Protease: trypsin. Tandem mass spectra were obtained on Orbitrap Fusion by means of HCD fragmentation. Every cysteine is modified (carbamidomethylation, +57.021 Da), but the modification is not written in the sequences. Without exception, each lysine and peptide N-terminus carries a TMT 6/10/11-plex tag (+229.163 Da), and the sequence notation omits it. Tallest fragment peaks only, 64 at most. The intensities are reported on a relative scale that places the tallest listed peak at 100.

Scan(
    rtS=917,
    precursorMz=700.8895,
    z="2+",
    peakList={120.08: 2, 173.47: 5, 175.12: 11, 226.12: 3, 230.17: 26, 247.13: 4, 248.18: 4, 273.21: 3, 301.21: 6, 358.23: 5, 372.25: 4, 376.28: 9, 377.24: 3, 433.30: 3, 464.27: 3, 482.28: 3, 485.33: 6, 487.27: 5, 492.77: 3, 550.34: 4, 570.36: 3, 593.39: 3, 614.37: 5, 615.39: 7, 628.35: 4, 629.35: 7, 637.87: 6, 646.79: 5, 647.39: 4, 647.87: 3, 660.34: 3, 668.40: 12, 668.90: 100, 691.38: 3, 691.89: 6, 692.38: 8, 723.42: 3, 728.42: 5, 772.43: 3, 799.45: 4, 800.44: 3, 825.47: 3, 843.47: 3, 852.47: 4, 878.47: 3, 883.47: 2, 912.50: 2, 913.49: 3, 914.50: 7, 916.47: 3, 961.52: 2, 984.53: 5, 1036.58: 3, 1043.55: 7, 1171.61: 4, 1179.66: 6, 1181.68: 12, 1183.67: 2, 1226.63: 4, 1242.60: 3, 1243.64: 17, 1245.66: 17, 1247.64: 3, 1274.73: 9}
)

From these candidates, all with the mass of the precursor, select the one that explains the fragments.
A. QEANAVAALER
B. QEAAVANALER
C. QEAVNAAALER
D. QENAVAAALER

QEAAVANALER, labeled B. Matches among the b and y ions: 8 for A, 12 for B, 8 for C and 7 for D.

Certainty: 99%
Annotated peaks: 175.12 [y1] | 772.43 [y7] | 843.47 [y8] | 914.50 [y9] | 1043.55 [y10] | 358.23 [b1] | 487.27 [b2] | 629.35 [b4] | 728.42 [b5] | 799.45 [b6] | 913.49 [b7] | 984.53 [b8] | 691.89 [precursor-H2O 2+] | 692.38 [precursor-NH3 2+] | 230.17 [whole tag]